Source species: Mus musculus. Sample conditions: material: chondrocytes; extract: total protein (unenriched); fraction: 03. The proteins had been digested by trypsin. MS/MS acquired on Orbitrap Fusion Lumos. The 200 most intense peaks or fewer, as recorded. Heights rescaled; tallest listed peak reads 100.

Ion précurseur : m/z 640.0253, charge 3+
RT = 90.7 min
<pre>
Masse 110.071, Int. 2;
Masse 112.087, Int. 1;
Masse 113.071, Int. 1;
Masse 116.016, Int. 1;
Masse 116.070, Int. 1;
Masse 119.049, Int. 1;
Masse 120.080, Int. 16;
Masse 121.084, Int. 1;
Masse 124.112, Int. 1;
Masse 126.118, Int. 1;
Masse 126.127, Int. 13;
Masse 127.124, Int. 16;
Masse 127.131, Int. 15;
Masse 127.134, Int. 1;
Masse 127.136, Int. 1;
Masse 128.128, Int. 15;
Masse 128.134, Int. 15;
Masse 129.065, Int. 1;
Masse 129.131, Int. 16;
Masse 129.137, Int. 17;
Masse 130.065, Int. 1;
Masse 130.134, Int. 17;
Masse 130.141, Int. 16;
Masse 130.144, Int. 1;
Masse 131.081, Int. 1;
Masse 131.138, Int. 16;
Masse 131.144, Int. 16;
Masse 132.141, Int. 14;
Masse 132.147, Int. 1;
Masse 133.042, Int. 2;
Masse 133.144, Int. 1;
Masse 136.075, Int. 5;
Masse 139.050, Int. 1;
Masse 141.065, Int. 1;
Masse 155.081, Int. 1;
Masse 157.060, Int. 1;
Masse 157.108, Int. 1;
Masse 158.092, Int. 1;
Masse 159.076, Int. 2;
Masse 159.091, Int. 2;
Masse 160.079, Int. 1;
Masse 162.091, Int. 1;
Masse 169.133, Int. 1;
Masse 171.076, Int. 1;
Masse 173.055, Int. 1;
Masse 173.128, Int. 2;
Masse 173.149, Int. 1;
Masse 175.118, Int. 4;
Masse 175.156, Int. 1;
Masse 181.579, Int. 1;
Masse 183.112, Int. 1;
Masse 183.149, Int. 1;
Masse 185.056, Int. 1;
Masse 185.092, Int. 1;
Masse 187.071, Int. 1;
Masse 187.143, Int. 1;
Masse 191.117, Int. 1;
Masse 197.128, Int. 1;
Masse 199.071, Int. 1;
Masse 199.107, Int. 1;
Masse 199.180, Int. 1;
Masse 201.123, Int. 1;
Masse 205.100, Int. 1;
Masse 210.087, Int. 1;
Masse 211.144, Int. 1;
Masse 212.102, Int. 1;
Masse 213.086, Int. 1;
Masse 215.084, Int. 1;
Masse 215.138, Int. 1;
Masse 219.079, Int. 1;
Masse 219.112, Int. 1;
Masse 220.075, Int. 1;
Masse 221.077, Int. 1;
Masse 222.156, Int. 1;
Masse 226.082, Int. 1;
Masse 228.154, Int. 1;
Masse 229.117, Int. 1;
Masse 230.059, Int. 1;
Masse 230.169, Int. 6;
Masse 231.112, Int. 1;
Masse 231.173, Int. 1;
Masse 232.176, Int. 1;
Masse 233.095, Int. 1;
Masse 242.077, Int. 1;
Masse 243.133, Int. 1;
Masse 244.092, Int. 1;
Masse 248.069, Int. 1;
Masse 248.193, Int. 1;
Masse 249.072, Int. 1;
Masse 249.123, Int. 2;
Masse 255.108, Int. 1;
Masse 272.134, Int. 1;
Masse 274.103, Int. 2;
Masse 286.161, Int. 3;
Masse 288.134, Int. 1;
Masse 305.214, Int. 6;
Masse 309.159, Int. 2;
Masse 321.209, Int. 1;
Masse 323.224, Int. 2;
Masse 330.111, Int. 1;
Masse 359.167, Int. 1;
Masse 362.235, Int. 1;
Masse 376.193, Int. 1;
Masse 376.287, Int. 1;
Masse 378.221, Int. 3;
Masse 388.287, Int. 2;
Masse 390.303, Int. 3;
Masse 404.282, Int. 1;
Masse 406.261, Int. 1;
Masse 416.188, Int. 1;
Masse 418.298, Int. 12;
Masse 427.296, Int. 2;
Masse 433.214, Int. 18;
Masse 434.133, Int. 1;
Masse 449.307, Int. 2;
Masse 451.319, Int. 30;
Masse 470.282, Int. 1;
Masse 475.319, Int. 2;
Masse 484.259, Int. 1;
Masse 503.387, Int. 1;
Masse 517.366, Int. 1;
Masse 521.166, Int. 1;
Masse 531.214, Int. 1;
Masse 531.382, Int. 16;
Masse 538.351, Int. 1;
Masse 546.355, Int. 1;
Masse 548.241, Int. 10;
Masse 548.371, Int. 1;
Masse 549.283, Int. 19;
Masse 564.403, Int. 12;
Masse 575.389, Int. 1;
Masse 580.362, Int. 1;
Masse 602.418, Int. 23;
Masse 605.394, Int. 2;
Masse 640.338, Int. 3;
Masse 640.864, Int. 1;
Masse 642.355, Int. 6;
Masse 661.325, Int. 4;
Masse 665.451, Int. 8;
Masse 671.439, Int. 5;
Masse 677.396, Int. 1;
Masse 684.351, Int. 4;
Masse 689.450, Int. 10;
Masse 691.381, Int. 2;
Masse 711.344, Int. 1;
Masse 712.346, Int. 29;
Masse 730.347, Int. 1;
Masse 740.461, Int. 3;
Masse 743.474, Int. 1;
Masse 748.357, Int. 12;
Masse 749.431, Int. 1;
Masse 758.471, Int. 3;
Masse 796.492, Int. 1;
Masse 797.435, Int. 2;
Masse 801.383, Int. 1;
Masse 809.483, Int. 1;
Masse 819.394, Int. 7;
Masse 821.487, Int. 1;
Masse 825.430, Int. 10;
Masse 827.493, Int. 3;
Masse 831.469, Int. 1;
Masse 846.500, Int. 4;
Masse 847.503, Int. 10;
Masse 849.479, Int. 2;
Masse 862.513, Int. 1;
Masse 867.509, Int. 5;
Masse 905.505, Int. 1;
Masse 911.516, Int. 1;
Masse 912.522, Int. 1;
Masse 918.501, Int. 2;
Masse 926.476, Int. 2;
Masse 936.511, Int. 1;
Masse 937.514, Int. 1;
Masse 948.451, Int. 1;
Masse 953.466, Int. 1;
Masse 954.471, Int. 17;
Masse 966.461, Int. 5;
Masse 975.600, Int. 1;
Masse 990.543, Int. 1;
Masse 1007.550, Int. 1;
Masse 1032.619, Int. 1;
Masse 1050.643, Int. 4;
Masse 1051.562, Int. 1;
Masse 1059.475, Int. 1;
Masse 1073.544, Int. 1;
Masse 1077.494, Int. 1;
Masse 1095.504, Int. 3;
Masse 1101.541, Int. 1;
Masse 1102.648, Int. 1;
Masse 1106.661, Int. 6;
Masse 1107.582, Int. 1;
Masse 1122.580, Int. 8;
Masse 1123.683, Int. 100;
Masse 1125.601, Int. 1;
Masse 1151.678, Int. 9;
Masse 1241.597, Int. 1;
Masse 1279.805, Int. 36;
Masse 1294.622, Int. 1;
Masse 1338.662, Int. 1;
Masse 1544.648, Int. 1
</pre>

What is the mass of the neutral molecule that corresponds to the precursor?
That works out to 1917.054 Da: (m/z − 1.00728) × 3.

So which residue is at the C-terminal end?
Lysine, K.

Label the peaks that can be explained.
y_1 at 451.319, y_2 at 564.403, y_3 at 665.451, y_4 at 796.492, y_5 at 911.516, b_1 at 418.298, b_2 at 531.382, b_3 at 602.418, b_4 at 689.450, b_5 at 849.479, b_6 at 936.511, b_7 at 1007.550, b_8 at 1122.580, b_4-H2O at 671.439, b_5-H2O at 831.469, b_6-H2O at 918.501, a_1 at 390.303, a_2 at 503.387, a_5 at 821.487, internal SAD at 274.103, internal C(+57.02)SAD at 434.133, imm(C(cam)) at 133.042, tag ion at 305.214, reporter ion at 126.118, reporter ion at 126.127, reporter ion at 127.124, reporter ion at 127.131, reporter ion at 127.134, reporter ion at 127.136, reporter ion at 128.128, reporter ion at 128.134, reporter ion at 129.131, reporter ion at 129.137, reporter ion at 130.134, reporter ion at 130.141, reporter ion at 130.144, reporter ion at 131.138, reporter ion at 131.144, reporter ion at 132.141, reporter ion at 132.147, reporter ion at 133.144, y_5 M+1 at 912.522

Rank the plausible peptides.
(+304.21)-LLASC(+57.02)SADMTIK(+304.21)
Estimated confidence: 99%
Other possibilities: none close